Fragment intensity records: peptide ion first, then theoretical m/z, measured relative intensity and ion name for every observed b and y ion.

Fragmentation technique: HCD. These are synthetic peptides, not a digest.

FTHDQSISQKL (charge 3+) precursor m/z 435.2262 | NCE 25
132.102,5 (y1+)
238.147,7 (y4++)
251.108,2 (b4++)
260.197,22 (y2+)
294.689,5 (y5++)
315.138,4 (b5++)
358.654,8 (b6++)
386.182,3 (b3+)
388.255,5 (y3+)
458.712,2 (b8++)
475.287,100 (y4+)
501.209,7 (b4+)
528.278,3 (y9++)
578.801,13 (y10++)
588.372,15 (y5+)
629.268,9 (b5+)
675.404,8 (y6+)
716.300,53 (b6+)
829.384,3 (b7+)

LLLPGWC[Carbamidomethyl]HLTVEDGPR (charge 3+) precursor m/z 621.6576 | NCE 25
175.119,1 (y1+)
227.175,37 (b2+)
329.193,6 (y3+)
340.259,7 (b3+)
437.312,1 (b4+)
444.220,1 (y4+)
512.265,1 (y9++)
573.263,1 (y5+)
592.280,1 (y10++)
672.331,1 (y6+)
685.320,1 (y11++)
713.830,6 (y12++)
762.357,100 (y13++)
773.379,3 (y7+)
818.899,27 (y14++)
875.441,2 (y15++)
886.463,1 (y8+)
1023.522,1 (y9+)
1183.552,1 (y10+)

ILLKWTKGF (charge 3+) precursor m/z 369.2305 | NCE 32
166.086,46 (y1+)
223.108,24 (y2+)
227.175,21 (b2+)
351.203,100 (y3+)
383.716,43 (y6++)
440.258,13 (y7++)
452.250,61 (y4+)
496.800,7 (y8++)
638.330,91 (y5+)
766.425,61 (y6+)
879.509,11 (y7+)

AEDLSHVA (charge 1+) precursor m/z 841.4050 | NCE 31
201.087,8 (b2+)
316.114,22 (b3+)
326.182,62 (y3+)
413.214,27 (y4+)
429.198,10 (b4+)
516.230,16 (b5+)
526.298,8 (y5+)
653.289,100 (b6+)
752.357,91 (b7+)

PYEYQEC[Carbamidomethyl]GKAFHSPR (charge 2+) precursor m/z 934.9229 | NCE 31
175.119,19 (y1+)
261.123,60 (b2+)
272.172,60 (y2+)
359.204,79 (y3+)
390.166,99 (b3+)
496.263,48 (y4+)
530.261,6 (y9++)
553.229,29 (b4+)
594.783,5 (y10++)
643.331,53 (y5+)
658.812,12 (y11++)
681.288,20 (b5+)
714.368,67 (y6+)
740.344,63 (y12++)
804.865,74 (y13++)
810.330,21 (b6+)
842.463,16 (y7+)
886.396,55 (y14++)
899.485,58 (y8+)
970.361,7 (b7+)
1059.515,79 (y9+)
1155.478,18 (b9+)
1188.558,100 (y10+)
1226.515,18 (b10+)
1316.616,61 (y11+)
1373.583,14 (b11+)
1479.680,60 (y12+)
1510.642,31 (b12+)
1597.674,18 (b13+)
1608.722,27 (y13+)
1771.786,8 (y14+)

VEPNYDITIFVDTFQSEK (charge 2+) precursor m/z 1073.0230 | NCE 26
229.118,7 (b2+)
363.187,10 (y3+)
491.246,8 (y4+)
603.277,41 (b5+)
638.314,8 (y5+)
739.362,21 (y6+)
831.388,6 (b7+)
854.389,32 (y7+)
953.457,32 (y8+)
958.967,98 (y16++)
1100.526,100 (y9+)
1213.610,29 (y10+)
1314.658,79 (y11+)
1427.742,22 (y12+)
1542.769,27 (y13+)
1705.832,14 (y14+)

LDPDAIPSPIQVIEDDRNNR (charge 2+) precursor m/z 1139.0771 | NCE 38
175.119,42 (y1+)
229.118,7 (b2+)
403.205,10 (y3+)
512.235,45 (b5+)
559.306,37 (y4+)
674.333,25 (y5+)
734.879,10 (y12++)
826.921,78 (y14++)
883.463,11 (y15++)
918.982,100 (y16++)
1025.022,94 (y18++)

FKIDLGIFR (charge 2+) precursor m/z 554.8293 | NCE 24
175.119,2 (y1+)
276.171,46 (b2+)
322.187,3 (y2+)
389.255,15 (b3+)
435.271,2 (y3+)
481.295,19 (y8++)
492.293,17 (y4+)
504.282,9 (b4+)
605.377,16 (y5+)
617.366,6 (b5+)
674.387,1 (b6+)
720.404,39 (y6+)
787.471,2 (b7+)
833.488,100 (y7+)
934.540,1 (b8+)

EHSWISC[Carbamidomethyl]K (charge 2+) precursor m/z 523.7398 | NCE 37
147.113,27 (y1+)
267.109,82 (b2+)
307.143,57 (y2+)
354.141,18 (b3+)
370.672,1 (b6++)
394.175,100 (y3+)
459.219,13 (y7++)
507.260,34 (y4+)
540.220,5 (b4+)
653.304,2 (b5+)
693.339,15 (y5+)
740.336,1 (b6+)
780.371,34 (y6+)
917.430,1 (y7+)

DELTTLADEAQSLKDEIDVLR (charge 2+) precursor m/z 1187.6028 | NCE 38
175.119,22 (y1+)
245.077,100 (b2+)
288.203,9 (y2+)
358.161,41 (b3+)
387.271,61 (y3+)
459.209,13 (b4+)
502.298,12 (y4+)
560.256,5 (b5+)
615.382,15 (y5+)
658.364,2 (y11++)
673.340,2 (b6+)
693.883,2 (y12++)
744.425,53 (y6+)
758.404,3 (y13++)
815.918,2 (y14++)
851.436,4 (y15++)
859.452,28 (y7+)
958.502,2 (y17++)
987.547,23 (y8+)
1100.631,15 (y9+)
1187.663,30 (y10+)
1315.722,13 (y11+)
1386.759,24 (y12+)
1515.801,15 (y13+)
1630.828,19 (y14+)
1701.865,21 (y15+)
1814.949,5 (y16+)
1915.997,3 (y17+)

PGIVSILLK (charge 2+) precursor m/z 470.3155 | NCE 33
147.113,41 (y1+)
155.081,84 (b2+)
260.197,39 (y2+)
268.166,46 (b3+)
367.234,20 (b4+)
373.281,25 (y3+)
454.266,9 (b5+)
486.365,7 (y4+)
567.350,16 (b6+)
573.397,40 (y5+)
672.465,59 (y6+)
785.549,30 (y7+)
842.571,100 (y8+)

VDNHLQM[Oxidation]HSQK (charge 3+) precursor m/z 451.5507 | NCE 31
147.113,8 (y1+)
215.103,2 (b2+)
275.171,2 (y2+)
362.203,10 (y3+)
499.262,4 (y4+)
512.753,27 (y8++)
569.775,19 (y9++)
627.288,100 (y10++)
646.298,4 (y5+)
774.356,14 (y6+)
887.440,8 (y7+)

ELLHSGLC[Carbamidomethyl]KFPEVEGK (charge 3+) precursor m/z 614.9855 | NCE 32
147.113,21 (y1+)
204.134,29 (y2+)
243.134,29 (b2+)
329.674,20 (y6++)
333.177,11 (y3+)
403.208,6 (y7++)
432.245,14 (y4+)
467.256,2 (y8++)
493.277,7 (b4+)
519.774,3 (b9++)
547.271,6 (y9++)
561.288,7 (y5+)
580.309,4 (b5+)
593.308,15 (b10++)
632.324,5 (y11++)
637.330,8 (b6+)
658.341,100 (y6+)
675.840,16 (y12++)
744.369,24 (y13++)
750.414,13 (b7+)
800.911,19 (y14++)
805.409,31 (y7+)
820.411,5 (b14++)
910.445,16 (b8+)
933.504,6 (y8+)
1038.540,8 (b9+)